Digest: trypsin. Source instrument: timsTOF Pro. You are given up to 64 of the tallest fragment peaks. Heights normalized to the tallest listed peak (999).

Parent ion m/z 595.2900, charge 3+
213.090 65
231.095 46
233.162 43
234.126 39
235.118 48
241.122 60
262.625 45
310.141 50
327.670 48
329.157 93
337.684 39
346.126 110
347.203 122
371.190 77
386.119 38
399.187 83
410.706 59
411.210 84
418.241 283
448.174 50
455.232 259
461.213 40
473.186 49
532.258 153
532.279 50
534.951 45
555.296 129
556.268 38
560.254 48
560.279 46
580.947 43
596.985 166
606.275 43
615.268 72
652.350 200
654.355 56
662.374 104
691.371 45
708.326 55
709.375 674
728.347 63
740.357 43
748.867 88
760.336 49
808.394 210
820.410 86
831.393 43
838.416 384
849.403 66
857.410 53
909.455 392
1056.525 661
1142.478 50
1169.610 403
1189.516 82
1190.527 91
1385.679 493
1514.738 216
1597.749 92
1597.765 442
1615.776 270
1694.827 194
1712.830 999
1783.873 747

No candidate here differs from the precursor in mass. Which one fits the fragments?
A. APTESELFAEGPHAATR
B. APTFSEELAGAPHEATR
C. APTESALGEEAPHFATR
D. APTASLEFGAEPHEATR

Option A. Per candidate, the matched b and y ions number 18 for A, 8 for B, 7 for C and 5 for D.

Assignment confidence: near certain
Ion assignments:
235.118	PH internal
346.126	ESE internal
347.203	y(3)
371.190	a(4)
399.187	b(4)
410.706	y(8)-H2O(2+)
418.241	y(4)
455.232	y(9)(2+)
555.296	y(5)
615.268	b(6)
652.350	y(6)
691.371	y(7)-H2O
709.375	y(7)
728.347	b(7)
748.867	y(14)-H2O(2+)
808.394	y(15)(2+)
820.410	y(8)-H2O
838.416	y(8)
857.410	b(8)-H2O
909.455	y(9)
1056.525	y(10)
1169.610	y(11)
1385.679	y(13)
1514.738	y(14)
1597.765	y(15)-H2O
1615.776	y(15)
1694.827	y(16)-H2O
1712.830	y(16)
1783.873	prec